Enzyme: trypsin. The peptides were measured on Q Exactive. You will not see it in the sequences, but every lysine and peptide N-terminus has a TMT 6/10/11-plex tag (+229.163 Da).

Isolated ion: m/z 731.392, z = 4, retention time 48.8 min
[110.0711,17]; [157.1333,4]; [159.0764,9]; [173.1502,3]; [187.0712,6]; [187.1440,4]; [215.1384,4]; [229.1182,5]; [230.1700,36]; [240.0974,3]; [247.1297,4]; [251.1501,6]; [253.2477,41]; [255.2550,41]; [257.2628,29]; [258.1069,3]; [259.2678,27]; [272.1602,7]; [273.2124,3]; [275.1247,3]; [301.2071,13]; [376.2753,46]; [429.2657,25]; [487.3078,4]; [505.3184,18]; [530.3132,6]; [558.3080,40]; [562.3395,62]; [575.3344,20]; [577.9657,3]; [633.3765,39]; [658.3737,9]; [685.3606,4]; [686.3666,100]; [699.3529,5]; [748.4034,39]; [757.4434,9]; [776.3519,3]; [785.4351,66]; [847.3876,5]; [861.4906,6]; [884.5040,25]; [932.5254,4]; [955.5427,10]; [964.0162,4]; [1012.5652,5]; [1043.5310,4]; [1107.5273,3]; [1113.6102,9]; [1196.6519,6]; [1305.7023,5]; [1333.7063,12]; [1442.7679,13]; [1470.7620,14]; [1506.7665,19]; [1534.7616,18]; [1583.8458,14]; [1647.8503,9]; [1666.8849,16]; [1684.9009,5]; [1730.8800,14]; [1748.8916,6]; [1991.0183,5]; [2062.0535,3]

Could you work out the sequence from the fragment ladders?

A precursor at m/z 731.392 with charge 4+ means a neutral mass of 2921.539 Da.

From a start of water plus a proton (19.018), the y ions read from the C-terminal end:
y1 376.2753: +357.2575 = K(+229.16)
y2 505.3184: +129.0431 = E
y3 562.3395: +57.0211 = G
y4 633.3765: +71.0370 = A
y5 748.4034: +115.0269 = D
y6 861.4906: +113.0872 = L/I
y7 932.5254: +71.0348 = A
Gap from the last y ion to MH+: 1990.02 = a stretch that the mass alone does not identify

b ions: N-terminus first, starting mass one proton (1.007):
b1 301.2071: +300.1998 = A with the terminal +229.16
b2 429.2657: +128.0586 = Q
b3 558.3080: +129.0423 = E
b4 686.3666: +128.0586 = Q
b5 785.4351: +99.0685 = V
b6 884.5040: +99.0689 = V
b7 955.5427: +71.0387 = A
b8 1012.5652: +57.0225 = G
b9 1113.6102: +101.0450 = T
b? 1534.7616: +421.1514 = a stretch that the mass alone does not identify
b? 1647.8503: +113.0887 = L/I
b? 1748.8916: +101.0413 = T
b? 1991.0183: +242.1267 = a gap that could be E + L/I
b? 2062.0535: +71.0352 = A

Combined: AQEQVVAGT{421.1514}LT{242.1267}ALDAGEK. These steps give only the mass of each gap. L is written for L/I.

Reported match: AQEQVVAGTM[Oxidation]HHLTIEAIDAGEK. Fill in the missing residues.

421.1514 = M[Oxidation]HH (calculated 421.153)
242.1267 = IE (calculated 242.127)
Its calculated mass is 2921.532 Da, and the precursor gives 2921.539.

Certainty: 99%
Peak assignments: 110.0711 [imm. H] | 159.0764 [internal-GT] | 187.0712 [internal-DA] | 187.1440 [internal-LT-CO] | 215.1384 [internal-LT] | 229.1182 [internal-ID] | 230.1700 [tag ion] | 240.0974 [internal-QE-H2O] | 247.1297 [internal-HH-CO] | 251.1501 [internal-HL] | 258.1069 [internal-QE] | 273.2124 [a1+] | 275.1247 [internal-HH] | 301.2071 [b1+] | 376.2753 [y1+] | 429.2657 [b2+] | 487.3078 [y2-H2O+] | 505.3184 [y2+] | 530.3132 [a3+] | 558.3080 [b3+] | 562.3395 [y3+] | 633.3765 [y4+] | 658.3737 [a4+] | 686.3666 [b4+] | 699.3529 [b11++] | 748.4034 [y5+] | 757.4434 [a5+] | 785.4351 [b5+] | 861.4906 [y6+] | 884.5040 [b6+] | 932.5254 [y7+] | 955.5427 [b7+] | 1012.5652 [b8+] | 1113.6102 [b9+] | 1196.6519 [b10-CH4SO+] | 1333.7063 [b11-CH4SO+] | 1470.7620 [b12-CH4SO+] | 1506.7665 [a12+] | 1534.7616 [b12+] | 1583.8458 [b13-CH4SO+] | 1647.8503 [b13+] | 1684.9009 [b14-CH4SO+] | 1730.8800 [b14-H2O+] | 1748.8916 [b14+] | 1991.0183 [b16+] | 2062.0535 [b17+]